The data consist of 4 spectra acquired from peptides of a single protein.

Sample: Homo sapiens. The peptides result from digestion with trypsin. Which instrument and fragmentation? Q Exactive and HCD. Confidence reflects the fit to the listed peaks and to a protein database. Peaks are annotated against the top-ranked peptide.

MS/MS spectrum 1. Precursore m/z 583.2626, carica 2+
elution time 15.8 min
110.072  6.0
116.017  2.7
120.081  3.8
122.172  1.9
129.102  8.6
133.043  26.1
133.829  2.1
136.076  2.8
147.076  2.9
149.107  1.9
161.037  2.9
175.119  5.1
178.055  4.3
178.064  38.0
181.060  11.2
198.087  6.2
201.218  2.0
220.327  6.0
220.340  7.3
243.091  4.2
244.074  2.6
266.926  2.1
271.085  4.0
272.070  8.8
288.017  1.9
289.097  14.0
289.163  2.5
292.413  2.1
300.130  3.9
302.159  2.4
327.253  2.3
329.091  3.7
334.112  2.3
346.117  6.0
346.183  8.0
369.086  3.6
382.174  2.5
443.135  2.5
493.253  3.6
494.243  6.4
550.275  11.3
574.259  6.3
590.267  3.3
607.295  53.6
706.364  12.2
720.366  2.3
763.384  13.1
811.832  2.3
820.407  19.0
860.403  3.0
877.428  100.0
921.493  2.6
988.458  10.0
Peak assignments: 175.119: y1, 289.163: y3, 346.183: y4, 493.253: y5, 550.275: y6, 607.295: y7, 706.364: y8, 763.384: y9, 820.407: y10, 877.428: y11, 289.097: b2, 346.117: b3, 590.267: y7-NH3, 860.403: y11-NH3, 988.458: y12-NH3, 271.085: b2-H2O, 272.070: b2-NH3, 329.091: b3-NH3, 443.135: b5-NH3, 133.043: a1, 574.259: parent-H2O++, 300.130: QGGG internal, 120.081: F immonium
Best hit: C[+57.0215]QGGGVGGFGGGR
Confidence in the match: almost certain, 99%

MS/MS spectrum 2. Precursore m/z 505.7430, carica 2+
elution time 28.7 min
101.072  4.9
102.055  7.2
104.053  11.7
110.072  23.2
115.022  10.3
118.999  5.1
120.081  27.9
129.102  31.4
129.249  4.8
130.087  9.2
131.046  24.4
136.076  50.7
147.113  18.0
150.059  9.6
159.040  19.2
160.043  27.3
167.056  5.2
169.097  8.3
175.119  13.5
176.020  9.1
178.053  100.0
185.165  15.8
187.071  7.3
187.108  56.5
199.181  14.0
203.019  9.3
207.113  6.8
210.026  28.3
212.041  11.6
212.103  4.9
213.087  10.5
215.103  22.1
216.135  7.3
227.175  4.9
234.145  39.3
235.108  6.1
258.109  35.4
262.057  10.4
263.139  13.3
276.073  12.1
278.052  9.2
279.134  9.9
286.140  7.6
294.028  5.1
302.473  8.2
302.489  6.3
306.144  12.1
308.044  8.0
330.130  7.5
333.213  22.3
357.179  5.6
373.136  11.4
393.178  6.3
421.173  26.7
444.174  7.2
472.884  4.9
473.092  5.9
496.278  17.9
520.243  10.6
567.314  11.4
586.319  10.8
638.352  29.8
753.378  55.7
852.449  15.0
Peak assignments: 147.113: y1, 234.145: y2, 333.213: y3, 496.278: y4, 567.314: y5, 638.352: y6, 753.378: y7, 852.449: y8, 159.040: b1, 258.109: b2, 373.136: b3, 444.174: b4, 129.102: y1-H2O, 130.087: y1-NH3, 216.135: y2-H2O, 131.046: a1, 286.140: VDA internal, 306.144: AAY internal, 357.179: VDAA internal, 421.173: DAAY internal, 136.076: Y immonium
Best hit: [+43.0058]-DVDAAYVSK
Confidence in the match: highly likely, 90%

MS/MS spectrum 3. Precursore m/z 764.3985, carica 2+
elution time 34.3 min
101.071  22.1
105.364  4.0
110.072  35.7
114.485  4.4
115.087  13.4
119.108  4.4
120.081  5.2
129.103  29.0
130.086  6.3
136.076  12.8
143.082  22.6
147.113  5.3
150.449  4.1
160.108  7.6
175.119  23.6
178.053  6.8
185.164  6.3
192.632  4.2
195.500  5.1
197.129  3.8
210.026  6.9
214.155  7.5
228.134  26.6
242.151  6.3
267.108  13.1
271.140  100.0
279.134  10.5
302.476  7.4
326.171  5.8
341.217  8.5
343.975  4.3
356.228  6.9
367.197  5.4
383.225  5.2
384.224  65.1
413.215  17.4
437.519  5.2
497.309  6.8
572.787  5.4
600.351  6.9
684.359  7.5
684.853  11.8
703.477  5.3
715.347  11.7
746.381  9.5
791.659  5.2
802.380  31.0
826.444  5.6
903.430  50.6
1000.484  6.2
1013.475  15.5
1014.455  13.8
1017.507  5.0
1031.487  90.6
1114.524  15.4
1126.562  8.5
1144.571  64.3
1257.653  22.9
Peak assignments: 175.119: y1, 715.347: y6, 802.380: y7, 903.430: y8, 1031.487: y9, 1144.571: y10, 572.787: y10++, 1257.653: y11, 143.082: b1, 271.140: b2, 384.224: b3, 497.309: b4, 1013.475: y9-H2O, 1014.455: y9-NH3, 1126.562: y10-H2O, 684.359: y12-H2O++, 684.853: y12-NH3++, 367.197: b3-NH3, 115.087: a1, 356.228: a3, 214.155: QI-CO internal, 242.151: QI internal, 101.071: Q immonium, 110.072: H immonium
Best hit: [+43.0058]-VQIIQTSTNTSHR
Confidence in the match: highly likely, 90%

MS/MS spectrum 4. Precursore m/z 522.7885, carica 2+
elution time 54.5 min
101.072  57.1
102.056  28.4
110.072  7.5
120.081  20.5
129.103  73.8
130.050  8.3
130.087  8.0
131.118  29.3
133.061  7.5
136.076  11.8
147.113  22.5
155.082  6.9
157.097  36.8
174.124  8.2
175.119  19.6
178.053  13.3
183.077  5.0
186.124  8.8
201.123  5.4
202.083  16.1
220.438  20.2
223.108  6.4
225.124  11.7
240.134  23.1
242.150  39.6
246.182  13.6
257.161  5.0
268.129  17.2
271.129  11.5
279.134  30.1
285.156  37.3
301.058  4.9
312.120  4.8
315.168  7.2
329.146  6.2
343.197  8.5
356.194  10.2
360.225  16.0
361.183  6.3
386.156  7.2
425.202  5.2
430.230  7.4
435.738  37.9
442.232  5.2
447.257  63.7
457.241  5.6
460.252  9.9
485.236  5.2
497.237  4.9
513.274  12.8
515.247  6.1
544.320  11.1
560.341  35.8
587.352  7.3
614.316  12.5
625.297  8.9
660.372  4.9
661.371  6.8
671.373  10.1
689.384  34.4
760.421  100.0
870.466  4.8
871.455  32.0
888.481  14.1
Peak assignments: 147.113: y1, 246.182: y2, 360.225: y3, 447.257: y4, 560.341: y5, 689.384: y6, 760.421: y7, 888.481: y8, 157.097: b1, 285.156: b2, 356.194: b3, 485.236: b4, 130.087: y1-NH3, 343.197: y3-NH3, 430.230: y4-NH3, 671.373: y6-H2O, 870.466: y8-H2O, 871.455: y8-NH3, 435.738: y8-H2O++, 268.129: b2-NH3, 129.103: a1, 257.161: a2, 457.241: a4, 201.123: IS internal, 202.083: SN internal, 315.168: ISN internal, 329.146: QAE internal, 442.232: QAEI internal, 101.072: Q immonium, 102.056: E immonium
Best hit: [+43.0058]-LQAEISNVK
Confidence in the match: highly likely, 90%

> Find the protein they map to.
Keratin, type II cytoskeletal 1b (KRT77, Q7Z794).

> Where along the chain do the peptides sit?
CQGGGVGGFGGGR (83-95), DVDAAYVSK (274-282), LQAEISNVK (392-400), VQIIQTSTNTSHR (562-574).

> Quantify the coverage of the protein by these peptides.
Residues covered: 44; residues in the protein: 578; coverage: 8%.